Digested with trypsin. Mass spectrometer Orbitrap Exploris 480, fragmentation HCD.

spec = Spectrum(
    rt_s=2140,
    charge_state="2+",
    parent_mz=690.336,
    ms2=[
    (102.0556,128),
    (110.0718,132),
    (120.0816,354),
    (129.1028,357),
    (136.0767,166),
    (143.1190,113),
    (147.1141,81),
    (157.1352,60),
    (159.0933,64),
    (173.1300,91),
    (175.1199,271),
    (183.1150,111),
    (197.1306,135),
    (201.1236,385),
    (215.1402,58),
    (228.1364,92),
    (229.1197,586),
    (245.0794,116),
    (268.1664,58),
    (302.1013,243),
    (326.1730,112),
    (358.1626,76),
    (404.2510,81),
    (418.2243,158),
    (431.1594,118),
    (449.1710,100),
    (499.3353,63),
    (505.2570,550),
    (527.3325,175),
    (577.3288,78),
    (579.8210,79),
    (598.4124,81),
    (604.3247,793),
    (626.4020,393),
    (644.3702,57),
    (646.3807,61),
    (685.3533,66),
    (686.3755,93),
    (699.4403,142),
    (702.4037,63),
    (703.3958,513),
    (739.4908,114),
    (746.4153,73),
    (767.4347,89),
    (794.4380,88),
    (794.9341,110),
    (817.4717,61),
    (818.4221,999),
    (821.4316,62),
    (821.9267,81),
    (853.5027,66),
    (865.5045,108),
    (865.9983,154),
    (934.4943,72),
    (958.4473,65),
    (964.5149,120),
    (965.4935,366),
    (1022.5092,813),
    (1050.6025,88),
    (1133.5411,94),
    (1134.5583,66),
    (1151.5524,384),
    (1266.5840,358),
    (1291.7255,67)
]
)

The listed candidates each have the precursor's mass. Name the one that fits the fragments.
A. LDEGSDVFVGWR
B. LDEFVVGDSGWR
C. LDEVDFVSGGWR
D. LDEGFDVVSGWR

D
Totals of matched b and y ions: 8 for A, 8 for B, 7 for C and 12 for D.

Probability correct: 0.99
Fragment matches: {"102.0556": "imm(E)", "120.0816": "imm(F)", "159.0933": "imm(W)", "175.1199": "y1", "201.1236": "a2", "229.1197": "b2", "245.0794": "internal DE", "302.1013": "internal DEG", "358.1626": "b3", "418.2243": "y3", "449.1710": "internal DEGF", "505.2570": "y4", "604.3247": "y5", "686.3755": "y6-NH3", "703.3958": "y6", "818.4221": "y7", "965.4935": "y8", "1022.5092": "y9", "1133.5411": "y10-H2O", "1151.5524": "y10", "1266.5840": "y11"}